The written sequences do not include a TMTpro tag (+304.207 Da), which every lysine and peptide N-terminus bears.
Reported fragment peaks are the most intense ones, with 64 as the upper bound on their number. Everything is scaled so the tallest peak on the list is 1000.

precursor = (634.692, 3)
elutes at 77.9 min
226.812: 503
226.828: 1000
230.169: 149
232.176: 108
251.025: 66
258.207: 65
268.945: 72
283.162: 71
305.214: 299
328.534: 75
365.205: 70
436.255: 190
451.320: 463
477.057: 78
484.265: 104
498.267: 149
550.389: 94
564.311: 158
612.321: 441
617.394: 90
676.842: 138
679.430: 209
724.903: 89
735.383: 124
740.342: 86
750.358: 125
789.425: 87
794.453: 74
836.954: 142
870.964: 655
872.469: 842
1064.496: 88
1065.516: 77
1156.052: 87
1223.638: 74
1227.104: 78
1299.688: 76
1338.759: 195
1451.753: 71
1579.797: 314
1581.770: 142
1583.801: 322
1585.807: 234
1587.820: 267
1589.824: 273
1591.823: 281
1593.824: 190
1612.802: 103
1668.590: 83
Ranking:
- MQPQAIIDEVK and a sodium ion in place of a proton (+21.982 Da), position not fixed by the fragments | 0.90
From protein: NADH-quinone oxidoreductase subunit F (nuoF, Q6MIR7)
Species: Bdellovibrio bacteriovorus
Neutral mass: 1901.054 Da
Annotated peaks: 451.320 = y1; 550.389 = y2; 679.430 = y3; 1338.759 = y9; 436.255 = b1; 564.311 = b2; 789.425 = b4; 1223.638 = b8; 1451.753 = b10; 724.903 = y10-H2O^2; 305.214 = whole tag

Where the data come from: The proteins had been digested by trypsin. Source instrument: Orbitrap Fusion Lumos.